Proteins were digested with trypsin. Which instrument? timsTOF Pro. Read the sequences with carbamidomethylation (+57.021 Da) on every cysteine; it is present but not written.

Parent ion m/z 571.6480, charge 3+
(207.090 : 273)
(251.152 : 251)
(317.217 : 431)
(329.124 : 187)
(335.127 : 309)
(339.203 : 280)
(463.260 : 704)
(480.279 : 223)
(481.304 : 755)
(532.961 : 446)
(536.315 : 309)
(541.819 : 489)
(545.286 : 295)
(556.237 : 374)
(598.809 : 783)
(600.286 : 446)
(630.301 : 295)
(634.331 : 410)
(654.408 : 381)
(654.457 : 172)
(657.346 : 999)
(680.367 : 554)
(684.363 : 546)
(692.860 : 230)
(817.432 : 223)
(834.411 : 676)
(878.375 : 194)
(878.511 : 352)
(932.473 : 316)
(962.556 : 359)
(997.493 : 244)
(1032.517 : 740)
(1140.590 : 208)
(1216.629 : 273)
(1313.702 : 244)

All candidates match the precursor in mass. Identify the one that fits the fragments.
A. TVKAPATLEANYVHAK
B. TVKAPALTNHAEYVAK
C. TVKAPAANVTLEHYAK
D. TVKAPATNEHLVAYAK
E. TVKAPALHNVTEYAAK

B
Matched ions (b and y): 4 for A, 9 for B, 4 for C, 4 for D and 5 for E.

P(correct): 0.99
Assignments: y12^2 (657.346), y9 (1032.517), y4-17 (463.260), y6 (680.367), y13-17^2 (684.363), y3 (317.217), internal PALTNH (634.331), b9-18 (878.511), y11 (1216.629), y12 (1313.702), y13^2 (692.860), y4 (480.279), y7 (817.432)